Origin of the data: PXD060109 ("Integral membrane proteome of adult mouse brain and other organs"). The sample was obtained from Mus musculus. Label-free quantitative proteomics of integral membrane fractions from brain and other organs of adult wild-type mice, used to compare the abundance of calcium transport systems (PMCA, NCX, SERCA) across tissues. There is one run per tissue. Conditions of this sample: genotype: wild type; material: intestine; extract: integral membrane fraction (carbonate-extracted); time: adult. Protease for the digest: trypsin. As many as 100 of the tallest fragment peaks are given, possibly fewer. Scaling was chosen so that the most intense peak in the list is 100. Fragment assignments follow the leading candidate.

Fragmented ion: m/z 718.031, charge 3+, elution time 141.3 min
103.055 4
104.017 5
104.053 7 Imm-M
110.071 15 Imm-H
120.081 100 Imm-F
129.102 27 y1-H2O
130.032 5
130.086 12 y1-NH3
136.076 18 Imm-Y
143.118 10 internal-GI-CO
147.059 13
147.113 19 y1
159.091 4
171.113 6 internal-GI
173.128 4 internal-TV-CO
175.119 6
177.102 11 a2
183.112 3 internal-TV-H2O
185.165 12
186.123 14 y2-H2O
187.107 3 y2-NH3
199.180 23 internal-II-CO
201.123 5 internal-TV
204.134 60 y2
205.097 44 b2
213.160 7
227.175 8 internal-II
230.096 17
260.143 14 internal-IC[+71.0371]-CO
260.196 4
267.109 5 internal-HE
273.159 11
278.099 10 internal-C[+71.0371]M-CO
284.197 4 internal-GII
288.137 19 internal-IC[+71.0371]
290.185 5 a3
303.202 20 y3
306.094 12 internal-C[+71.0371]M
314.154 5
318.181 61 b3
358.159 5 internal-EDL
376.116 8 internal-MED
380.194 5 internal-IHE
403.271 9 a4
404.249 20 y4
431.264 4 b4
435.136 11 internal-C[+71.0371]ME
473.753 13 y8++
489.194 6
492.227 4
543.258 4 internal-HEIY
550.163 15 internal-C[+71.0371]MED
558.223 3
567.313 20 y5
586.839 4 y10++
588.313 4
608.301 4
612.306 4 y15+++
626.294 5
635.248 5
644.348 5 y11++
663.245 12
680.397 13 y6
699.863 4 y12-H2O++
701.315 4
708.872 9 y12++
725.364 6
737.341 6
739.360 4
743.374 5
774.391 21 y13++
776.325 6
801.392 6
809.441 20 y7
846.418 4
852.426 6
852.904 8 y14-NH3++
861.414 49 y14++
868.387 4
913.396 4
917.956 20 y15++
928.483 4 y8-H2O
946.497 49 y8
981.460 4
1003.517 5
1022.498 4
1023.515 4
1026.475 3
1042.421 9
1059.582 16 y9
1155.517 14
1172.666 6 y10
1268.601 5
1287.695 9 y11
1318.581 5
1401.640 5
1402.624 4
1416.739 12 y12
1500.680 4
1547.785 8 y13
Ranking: {"FGIIC[+71.0371]MEDLIHEIYTVGK": "90%"}
PTMs: propionamide on C5
Elemental formula: C98H154N22O28S2
Cleavages seen: 16 of 17
Source protein: Large ribosomal subunit protein uL30 (Rpl7, P14148)
Order not fixed by the main ion series: F1-G2